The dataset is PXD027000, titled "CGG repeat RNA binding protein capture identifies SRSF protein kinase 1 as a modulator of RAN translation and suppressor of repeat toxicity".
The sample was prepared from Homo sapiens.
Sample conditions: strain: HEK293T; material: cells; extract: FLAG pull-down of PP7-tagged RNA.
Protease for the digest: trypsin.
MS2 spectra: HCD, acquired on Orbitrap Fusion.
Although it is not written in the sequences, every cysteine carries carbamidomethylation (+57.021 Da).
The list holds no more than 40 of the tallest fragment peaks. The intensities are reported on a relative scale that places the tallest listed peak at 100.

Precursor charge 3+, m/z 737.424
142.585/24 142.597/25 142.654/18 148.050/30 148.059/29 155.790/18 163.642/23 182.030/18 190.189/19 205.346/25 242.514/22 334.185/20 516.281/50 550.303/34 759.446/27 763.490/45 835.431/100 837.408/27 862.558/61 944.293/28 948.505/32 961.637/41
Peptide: VHAELADVLTEAVVDSILAIK(+4)
Chance of being right: 90%
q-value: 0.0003 | From protein: T-complex protein 1 subunit zeta (CCT6A, P40227) | Position in protein: 160-180 | Taxon: Homo sapiens | Observed mass: 2209.250 Da | Order not fixed by the main ion series: V1-L5, A6-V8, T10-A12, D15-K21
Labelled peaks:
m/z 516.28: b10-H2O++
m/z 550.30: b5
m/z 763.49: y7
m/z 835.43: b8
m/z 862.56: y8
m/z 948.51: b9
m/z 961.64: y9